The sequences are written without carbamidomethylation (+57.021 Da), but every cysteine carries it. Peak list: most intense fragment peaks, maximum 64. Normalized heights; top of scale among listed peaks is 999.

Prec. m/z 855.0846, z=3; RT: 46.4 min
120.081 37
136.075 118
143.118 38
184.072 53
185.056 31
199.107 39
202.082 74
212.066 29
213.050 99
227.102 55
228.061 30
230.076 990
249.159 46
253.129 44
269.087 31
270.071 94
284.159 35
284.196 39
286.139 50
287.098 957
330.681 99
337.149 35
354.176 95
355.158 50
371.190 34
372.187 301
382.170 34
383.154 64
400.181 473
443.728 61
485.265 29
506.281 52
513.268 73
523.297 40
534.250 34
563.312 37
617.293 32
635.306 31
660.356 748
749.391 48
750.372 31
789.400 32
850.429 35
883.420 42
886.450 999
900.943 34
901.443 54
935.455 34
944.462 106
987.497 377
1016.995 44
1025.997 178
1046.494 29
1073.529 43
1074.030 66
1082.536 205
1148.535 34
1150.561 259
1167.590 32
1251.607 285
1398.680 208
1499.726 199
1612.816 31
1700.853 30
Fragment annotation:
m/z 253.129: y2
m/z 506.281: y4
m/z 660.356: y6
m/z 330.681: y6 2+
m/z 789.400: y7
m/z 886.450: y8
m/z 443.728: y8 2+
m/z 987.497: y9
m/z 1150.561: y10
m/z 1251.607: y11
m/z 1398.680: y12
m/z 1499.726: y13
m/z 750.372: y13 2+
m/z 1612.816: y14
m/z 850.429: y15 2+
m/z 900.943: y16 2+
m/z 944.462: y17 2+
m/z 1025.997: y18 2+
m/z 1082.536: y19 2+
m/z 1167.590: y21 2+
m/z 230.076: b2
m/z 287.098: b3
m/z 400.181: b4
m/z 513.268: b5
m/z 935.455: y17-H2O 2+
m/z 1016.995: y18-H2O 2+
m/z 1073.529: y19-H2O 2+
m/z 1074.030: y19-NH3 2+
m/z 212.066: b2-H2O
m/z 213.050: b2-NH3
m/z 269.087: b3-H2O
m/z 270.071: b3-NH3
m/z 382.170: b4-H2O
m/z 383.154: b4-NH3
m/z 1148.535: b11-NH3
m/z 202.082: a2
m/z 372.187: a4
m/z 199.107: int. TP
m/z 227.102: int. PE
m/z 284.196: int. GII
m/z 286.139: int. DGI
m/z 120.081: Imm-F
m/z 136.075: Imm-Y
m/z 901.443: y16 2+ 13C
Best hit: NDGIIYSTSLTFTYTPEPGPRPH [firm, 99%]
Modifications: none
Elemental formula: C116H171N29O37
Precursor error: -2.8 ppm
Share of listed intensity explained: 91%
From protein: Recombining binding protein suppressor of hairless (RBPJ, Q06330)
Location: 431-453
Organism: Homo sapiens
Neutral mass: 2562.232 Da

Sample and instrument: Sample source (organism): Homo sapiens. The peptide ions were fragmented by HCD.